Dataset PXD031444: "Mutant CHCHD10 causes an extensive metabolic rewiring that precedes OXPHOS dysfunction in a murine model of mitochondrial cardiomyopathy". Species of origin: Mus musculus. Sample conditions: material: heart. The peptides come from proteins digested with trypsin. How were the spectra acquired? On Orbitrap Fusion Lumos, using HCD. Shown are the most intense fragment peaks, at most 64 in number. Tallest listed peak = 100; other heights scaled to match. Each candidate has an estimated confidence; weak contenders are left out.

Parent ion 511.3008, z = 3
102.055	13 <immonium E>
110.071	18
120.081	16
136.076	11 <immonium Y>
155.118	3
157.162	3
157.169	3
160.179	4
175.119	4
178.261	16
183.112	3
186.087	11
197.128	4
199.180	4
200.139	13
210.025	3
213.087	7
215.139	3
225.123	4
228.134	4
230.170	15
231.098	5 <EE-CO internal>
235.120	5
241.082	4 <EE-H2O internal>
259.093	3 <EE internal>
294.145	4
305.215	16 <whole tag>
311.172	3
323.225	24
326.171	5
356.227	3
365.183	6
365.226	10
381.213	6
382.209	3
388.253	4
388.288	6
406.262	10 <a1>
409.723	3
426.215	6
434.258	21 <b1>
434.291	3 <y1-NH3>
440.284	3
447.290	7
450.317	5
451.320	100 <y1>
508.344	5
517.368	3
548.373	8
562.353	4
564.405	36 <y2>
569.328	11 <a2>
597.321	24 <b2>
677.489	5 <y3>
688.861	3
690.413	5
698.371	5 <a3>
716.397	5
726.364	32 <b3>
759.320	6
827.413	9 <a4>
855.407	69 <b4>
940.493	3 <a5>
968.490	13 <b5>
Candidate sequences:
#1 [TMTpro]-EYEELIK[TMTpro], confident
Mods: a TMTpro tag on the N-terminus and a TMTpro tag on K7
Elemental formula: C58[13C]14H116N10[15N]4O21
Theoretical neutral mass: 1530.8791 Da
Precursor mass error: +1.0 ppm
Cleavages seen: 6 of 6
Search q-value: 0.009
Protein match: Nexilin (Nexn, Q7TPW1)
Species: Mus musculus
Stretches of unproven order: none